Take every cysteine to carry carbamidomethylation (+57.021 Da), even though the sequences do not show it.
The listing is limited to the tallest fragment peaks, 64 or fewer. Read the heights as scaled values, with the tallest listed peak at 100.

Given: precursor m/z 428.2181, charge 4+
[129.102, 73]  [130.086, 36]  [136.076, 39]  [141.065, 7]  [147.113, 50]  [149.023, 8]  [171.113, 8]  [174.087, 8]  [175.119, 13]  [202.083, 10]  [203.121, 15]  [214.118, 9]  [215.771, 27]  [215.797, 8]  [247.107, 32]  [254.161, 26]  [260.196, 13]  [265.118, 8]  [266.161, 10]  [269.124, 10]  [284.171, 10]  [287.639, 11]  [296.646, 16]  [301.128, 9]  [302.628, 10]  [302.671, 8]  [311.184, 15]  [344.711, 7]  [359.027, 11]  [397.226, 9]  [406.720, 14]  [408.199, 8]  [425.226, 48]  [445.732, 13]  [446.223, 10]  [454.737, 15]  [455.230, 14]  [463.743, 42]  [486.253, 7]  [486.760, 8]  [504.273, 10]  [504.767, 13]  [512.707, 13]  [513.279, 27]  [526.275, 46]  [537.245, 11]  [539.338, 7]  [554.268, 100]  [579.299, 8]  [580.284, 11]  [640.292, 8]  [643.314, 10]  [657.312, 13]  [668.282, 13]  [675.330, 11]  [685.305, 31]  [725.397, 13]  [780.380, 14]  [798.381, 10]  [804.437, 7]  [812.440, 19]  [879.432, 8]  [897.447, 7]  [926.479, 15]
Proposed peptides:
* RPGNEMVNSADRVHK	99%
Chemical formula: C69H116N26O23S
Theoretical neutral mass: 1708.8427 Da
Error: +0.3 ppm
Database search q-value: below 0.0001
Taxon: Echinococcus multilocularis
Fragment matches:
[129.102, 73](y1-H2O)  [130.086, 36](y1-NH3)  [136.076, 39](?)  [141.065, 7](?)  [147.113, 50](y1)  [149.023, 8](?)  [171.113, 8](?)  [174.087, 8](internal NS-CO)  [175.119, 13](?)  [202.083, 10](internal NS)  [203.121, 15](?)  [214.118, 9](internal VN)  [215.771, 27](?)  [215.797, 8](?)  [247.107, 32](?)  [254.161, 26](b2)  [260.196, 13](?)  [265.118, 8](?)  [266.161, 10](y2-H2O)  [269.124, 10](b5-NH3++)  [284.171, 10](y2)  [287.639, 11](?)  [296.646, 16](?)  [301.128, 9](?)  [302.628, 10](?)  [302.671, 8](?)  [311.184, 15](b3)  [344.711, 7](?)  [359.027, 11](?)  [397.226, 9](?)  [406.720, 14](y7++)  [408.199, 8](b4-NH3)  [425.226, 48](b4)  [445.732, 13](?)  [446.223, 10](?)  [454.737, 15](y8-H2O++)  [455.230, 14](y8-NH3++)  [463.743, 42](y8++)  [486.253, 7](?)  [486.760, 8](?)  [504.273, 10](y9-H2O++)  [504.767, 13](y9-NH3++)  [512.707, 13](?)  [513.279, 27](y9++)  [526.275, 46](a5)  [537.245, 11](b5-NH3)  [539.338, 7](y4)  [554.268, 100](b5)  [579.299, 8](?)  [580.284, 11](?)  [640.292, 8](?)  [643.314, 10](y11++)  [657.312, 13](a6)  [668.282, 13](b6-NH3)  [675.330, 11](?)  [685.305, 31](b6)  [725.397, 13](y6)  [780.380, 14](?)  [798.381, 10](?)  [804.437, 7](?)  [812.440, 19](y7)  [879.432, 8](?)  [897.447, 7](?)  [926.479, 15](y8)

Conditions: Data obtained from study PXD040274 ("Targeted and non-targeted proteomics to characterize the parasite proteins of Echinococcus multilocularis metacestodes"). The analysed material came from Echinococcus multilocularis. Protease for the digest: trypsin. For these spectra the fragmentation method was HCD.